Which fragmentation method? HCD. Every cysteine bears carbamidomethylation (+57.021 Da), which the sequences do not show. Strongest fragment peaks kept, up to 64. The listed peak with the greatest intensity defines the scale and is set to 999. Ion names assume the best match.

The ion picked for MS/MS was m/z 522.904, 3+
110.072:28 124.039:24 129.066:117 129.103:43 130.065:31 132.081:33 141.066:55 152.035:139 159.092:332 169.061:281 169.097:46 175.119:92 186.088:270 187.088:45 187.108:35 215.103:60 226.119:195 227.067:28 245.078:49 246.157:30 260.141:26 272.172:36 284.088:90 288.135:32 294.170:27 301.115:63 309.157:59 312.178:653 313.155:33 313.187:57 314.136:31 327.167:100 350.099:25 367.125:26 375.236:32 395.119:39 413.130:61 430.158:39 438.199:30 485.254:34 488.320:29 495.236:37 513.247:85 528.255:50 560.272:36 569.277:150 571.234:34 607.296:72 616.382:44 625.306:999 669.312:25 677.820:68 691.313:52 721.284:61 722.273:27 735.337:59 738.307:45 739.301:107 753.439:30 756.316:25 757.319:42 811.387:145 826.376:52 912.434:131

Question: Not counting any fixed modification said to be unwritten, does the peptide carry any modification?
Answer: The answer is no.

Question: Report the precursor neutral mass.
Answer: Taking the proton mass 1.00728 off the m/z and then multiplying by 3 gives 1565.690 Da.

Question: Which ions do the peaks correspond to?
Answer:
imm H 110.072
imm W 159.092
b2-NH3 169.061
y1 175.119
b2 186.088
internal PQ 226.119
internal DE-H2O 227.067
internal DE 245.078
internal TW-CO 260.141
b3-NH3 284.088
internal TW 288.135
y2-H2O 294.170
b3 301.115
internal PQT-H2O 309.157
y2 312.178
y5++ 313.155
internal PTD 314.136
internal PQT 327.167
b4-NH3 413.130
b4 430.158
internal PQTW 513.247
y4 528.255
y9-H2O++ 560.272
y9++ 569.277
y5-H2O 607.296
y5 625.306
y11++ 691.313
b7-H2O 738.307
b7 756.316
y6 811.387
y7 912.434

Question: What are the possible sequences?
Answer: GQDEPQTWPTDHR
Estimated confidence: 0.99
Other possibilities: nothing close

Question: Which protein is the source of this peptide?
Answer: Mitotic interactor and substrate of PLK1 (MISP, Q8IVT2), residues 44 to 56.